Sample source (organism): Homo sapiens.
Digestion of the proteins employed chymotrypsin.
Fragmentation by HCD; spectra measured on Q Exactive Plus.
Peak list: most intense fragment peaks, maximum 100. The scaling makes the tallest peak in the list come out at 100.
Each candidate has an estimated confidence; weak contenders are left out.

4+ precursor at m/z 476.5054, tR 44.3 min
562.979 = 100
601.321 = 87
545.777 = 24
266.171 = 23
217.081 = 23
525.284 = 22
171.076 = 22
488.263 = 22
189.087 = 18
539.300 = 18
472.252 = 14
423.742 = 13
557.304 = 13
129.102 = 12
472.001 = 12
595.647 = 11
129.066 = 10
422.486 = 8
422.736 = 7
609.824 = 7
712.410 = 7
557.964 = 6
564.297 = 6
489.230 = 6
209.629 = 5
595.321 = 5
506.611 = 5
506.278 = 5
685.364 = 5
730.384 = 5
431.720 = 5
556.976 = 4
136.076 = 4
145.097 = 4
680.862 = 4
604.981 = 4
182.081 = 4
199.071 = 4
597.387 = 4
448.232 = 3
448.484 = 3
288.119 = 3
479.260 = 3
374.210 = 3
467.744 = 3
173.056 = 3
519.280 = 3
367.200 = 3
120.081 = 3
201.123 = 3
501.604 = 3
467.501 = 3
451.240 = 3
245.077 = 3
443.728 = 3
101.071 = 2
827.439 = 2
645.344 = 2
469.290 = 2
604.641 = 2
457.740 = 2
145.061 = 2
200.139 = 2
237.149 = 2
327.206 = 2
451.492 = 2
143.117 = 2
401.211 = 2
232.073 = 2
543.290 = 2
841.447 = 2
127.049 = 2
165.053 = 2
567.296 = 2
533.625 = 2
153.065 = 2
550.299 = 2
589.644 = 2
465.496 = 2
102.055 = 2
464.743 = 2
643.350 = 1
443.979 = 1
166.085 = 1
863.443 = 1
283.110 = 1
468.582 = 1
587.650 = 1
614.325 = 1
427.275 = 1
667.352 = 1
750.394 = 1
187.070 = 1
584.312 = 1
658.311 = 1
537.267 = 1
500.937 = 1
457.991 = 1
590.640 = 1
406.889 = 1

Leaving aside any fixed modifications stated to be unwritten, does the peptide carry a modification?
No, nothing to report.

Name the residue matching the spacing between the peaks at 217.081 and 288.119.
The step is 71.038; alanine (A) has residue mass 71.037 and matches it.

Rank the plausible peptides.
TDAVRAAKDEVSESRRL
How sure: secure, 99%

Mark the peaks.
y4²⁺ 266.171
y6²⁺ 374.210
y7²⁺ 423.742
y8²⁺ 488.263
y9²⁺ 545.777
y10²⁺ 609.824
y10³⁺ 406.889
y11²⁺ 645.344
y12²⁺ 680.862
y13³⁺ 506.278
y14³⁺ 539.300
y15³⁺ 562.979
y15⁴⁺ 422.486
y16³⁺ 601.321
y16⁴⁺ 451.240
b2 217.081
b3 288.119
b5 543.290
b6 614.325
b7 685.364
b9²⁺ 464.743
y3-NH3 427.275
y5-NH3 643.350
y6-NH3 730.384
y8-H2O²⁺ 479.260
y9-NH3²⁺ 537.267
y13-NH3²⁺ 750.394
b2-H2O 199.071
b7-H2O 667.352
a2 189.087
precursor-H2O⁴⁺ 472.001
precursor-NH3⁴⁺ 472.252
int(DA) 187.070
int(AK) 200.139
int(DE) 245.077
immonium E 102.055
y15⁴⁺+i 422.736
y16⁴⁺+i 451.492
y13³⁺+i 506.611